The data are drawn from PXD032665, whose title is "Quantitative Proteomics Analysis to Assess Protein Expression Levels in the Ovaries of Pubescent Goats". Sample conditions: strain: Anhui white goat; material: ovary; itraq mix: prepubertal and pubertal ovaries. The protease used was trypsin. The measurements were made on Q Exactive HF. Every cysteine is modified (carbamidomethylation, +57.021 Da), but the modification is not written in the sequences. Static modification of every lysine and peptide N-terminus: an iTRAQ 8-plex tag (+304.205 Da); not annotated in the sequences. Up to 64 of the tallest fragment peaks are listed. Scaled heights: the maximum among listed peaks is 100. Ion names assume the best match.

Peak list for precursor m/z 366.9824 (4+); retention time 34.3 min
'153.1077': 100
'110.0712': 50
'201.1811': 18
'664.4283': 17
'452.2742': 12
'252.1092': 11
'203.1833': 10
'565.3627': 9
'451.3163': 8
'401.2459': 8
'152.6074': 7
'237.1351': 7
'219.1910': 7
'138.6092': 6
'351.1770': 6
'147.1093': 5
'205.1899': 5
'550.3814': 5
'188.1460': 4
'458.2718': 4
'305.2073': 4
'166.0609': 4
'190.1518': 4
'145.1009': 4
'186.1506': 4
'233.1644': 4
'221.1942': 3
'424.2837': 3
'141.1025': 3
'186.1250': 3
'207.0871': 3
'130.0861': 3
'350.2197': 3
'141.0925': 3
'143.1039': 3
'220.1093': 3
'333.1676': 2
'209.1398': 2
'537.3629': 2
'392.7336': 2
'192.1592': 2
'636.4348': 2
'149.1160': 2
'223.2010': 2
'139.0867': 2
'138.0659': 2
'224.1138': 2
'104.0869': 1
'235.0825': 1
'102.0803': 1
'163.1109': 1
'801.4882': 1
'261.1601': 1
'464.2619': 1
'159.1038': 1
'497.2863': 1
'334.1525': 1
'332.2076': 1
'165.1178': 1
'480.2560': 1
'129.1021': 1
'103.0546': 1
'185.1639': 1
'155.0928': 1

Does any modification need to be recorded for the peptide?
Nope.

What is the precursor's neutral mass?
The neutral mass is 1463.900 Da, from (m/z − 1.00728) × 4.

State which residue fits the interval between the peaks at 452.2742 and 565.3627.
Gap of 113.0885 observed, consistent with residue mass 113.0841 for leucine or isoleucine (L/I).

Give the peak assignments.
y1 (451.32), y2 (550.38), b1 (452.27), b2 (565.36), b3 (664.43), b4 (801.49), b4 2+ (401.25), b5 2+ (458.27), y4-NH3 2+ (392.73), a1 (424.28), a2 (537.36), a3 (636.43), internal VHN (351.18), internal LVHN (464.26), immonium H (110.07)

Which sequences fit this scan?
FLVHNVK
Probability: 99%

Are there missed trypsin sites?
No.

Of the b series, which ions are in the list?
b1, b2, b3, b4 and b5.

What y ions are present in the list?
y1 and y2.

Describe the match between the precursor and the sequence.
Calculation gives m/z 366.9841, hence an error of -4.7 ppm.